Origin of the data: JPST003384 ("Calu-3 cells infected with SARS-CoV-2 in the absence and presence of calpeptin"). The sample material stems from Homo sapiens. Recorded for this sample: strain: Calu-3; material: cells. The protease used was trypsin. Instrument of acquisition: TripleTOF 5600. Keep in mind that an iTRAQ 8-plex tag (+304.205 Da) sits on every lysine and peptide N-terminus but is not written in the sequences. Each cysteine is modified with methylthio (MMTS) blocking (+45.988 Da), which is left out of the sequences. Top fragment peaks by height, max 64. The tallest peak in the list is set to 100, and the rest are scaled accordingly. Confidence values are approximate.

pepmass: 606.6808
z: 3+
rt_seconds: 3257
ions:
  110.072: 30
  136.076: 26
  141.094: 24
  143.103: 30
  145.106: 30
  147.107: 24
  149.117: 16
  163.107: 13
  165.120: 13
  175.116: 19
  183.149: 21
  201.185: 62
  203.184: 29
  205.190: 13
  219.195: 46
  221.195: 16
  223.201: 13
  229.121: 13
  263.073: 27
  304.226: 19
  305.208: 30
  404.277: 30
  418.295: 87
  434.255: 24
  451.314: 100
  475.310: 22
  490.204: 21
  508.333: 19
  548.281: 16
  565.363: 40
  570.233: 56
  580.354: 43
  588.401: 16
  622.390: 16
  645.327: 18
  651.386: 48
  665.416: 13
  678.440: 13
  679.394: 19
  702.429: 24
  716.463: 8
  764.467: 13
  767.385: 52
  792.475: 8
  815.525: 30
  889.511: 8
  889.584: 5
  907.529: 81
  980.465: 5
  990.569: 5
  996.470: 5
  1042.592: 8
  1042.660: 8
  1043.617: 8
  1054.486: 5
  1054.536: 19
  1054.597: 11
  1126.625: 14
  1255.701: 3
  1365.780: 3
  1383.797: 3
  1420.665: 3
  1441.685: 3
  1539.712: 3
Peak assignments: y1 +K (451.31) | y2 +E (580.35) | y3 +A (651.39) | y4 +L (764.47) | b1 +I (418.30) | b2 +F (565.36) | b3 +G (622.39) | b4 +G (679.39) | b5 +L (792.48) | b6 +D (907.53) | b7 +M(+15.99) (1054.54) | b6-18 (889.51) | whole tag (305.21)
Best match: IFGGLDM(+15.99)LAEK
Estimated probability: 99%
Runners-up: nothing close
Matched intensity: 35%
From protein: Acidic leucine-rich nuclear phosphoprotein 32 family member B (ANP32B, Q92688)
Observed mass: 1817.021 Da
Stretches of unproven order: none